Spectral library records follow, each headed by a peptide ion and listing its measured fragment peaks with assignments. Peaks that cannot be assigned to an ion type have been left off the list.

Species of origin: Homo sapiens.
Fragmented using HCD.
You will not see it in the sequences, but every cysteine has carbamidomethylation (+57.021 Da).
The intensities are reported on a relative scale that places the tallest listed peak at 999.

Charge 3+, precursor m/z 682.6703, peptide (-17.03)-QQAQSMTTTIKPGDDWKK
101.071 / 88 [imm(Q)]
129.103 / 570 [y1-H2O]
130.087 / 86 [y1-NH3]
147.113 / 134 [y1]
200.103 / 270 [QA internal]
212.103 / 218 [a2]
219.080 / 52 [SM internal]
223.072 / 63 [b2-NH3]
240.098 / 999 [b2]
275.208 / 105 [y2]
283.141 / 74 [a3]
294.109 / 75 [b3-NH3]
311.135 / 594 [b3]
328.162 / 218 [QAQ internal]
423.212 / 71 [y7++]
439.195 / 92 [b4]
461.288 / 239 [y3]
487.260 / 82 [y8++]
508.216 / 134 [b5-H2O]
526.227 / 107 [b5]
571.216 / 49 [PGDDW internal]
576.316 / 111 [y4]
594.326 / 78 [y10++]
644.850 / 168 [y11++]
695.373 / 334 [y12++]
699.311 / 211 [PGDDWK internal]
760.894 / 241 [y13++]
795.404 / 93 [y14-H2O++]
804.410 / 791 [y14++]
827.405 / 97 [y7-H2O]
845.416 / 812 [y7]
859.926 / 257 [y15-NH3++]
868.439 / 129 [y15++]
903.958 / 133 [y16++]
904.458 / 165 [y16++ M+1]
973.512 / 291 [y8]
1086.598 / 117 [y9]
1187.642 / 74 [y10]
Reliability: 99%

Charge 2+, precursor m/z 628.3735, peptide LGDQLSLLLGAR
143.118 / 84 [a2]
158.093 / 23 [y1-NH3]
171.113 / 68 [b2]
173.056 / 27 [GD internal]
173.128 / 25 [LS-CO internal]
175.119 / 144 [y1]
199.180 / 21 [LL-CO internal]
201.123 / 65 [LS internal]
214.154 / 21 [QL-CO internal]
216.098 / 41 [DQ-CO internal]
227.175 / 51 [LL internal]
242.150 / 24 [QL internal]
244.093 / 138 [DQ internal]
286.138 / 101 [b3]
301.115 / 140 [GDQ internal]
303.176 / 233 [y3]
314.206 / 24 [LSL internal]
386.203 / 54 [a4]
414.197 / 142 [b4]
416.262 / 181 [y4]
476.802 / 24 [y9-H2O++]
499.288 / 63 [a5]
527.279 / 46 [b5]
529.346 / 208 [y5]
642.432 / 201 [y6]
729.462 / 999 [y7]
842.545 / 480 [y8]
953.582 / 56 [b9]
970.614 / 91 [y9]
1085.620 / 58 [y10]
1142.652 / 180 [y11]
Reliability: 99%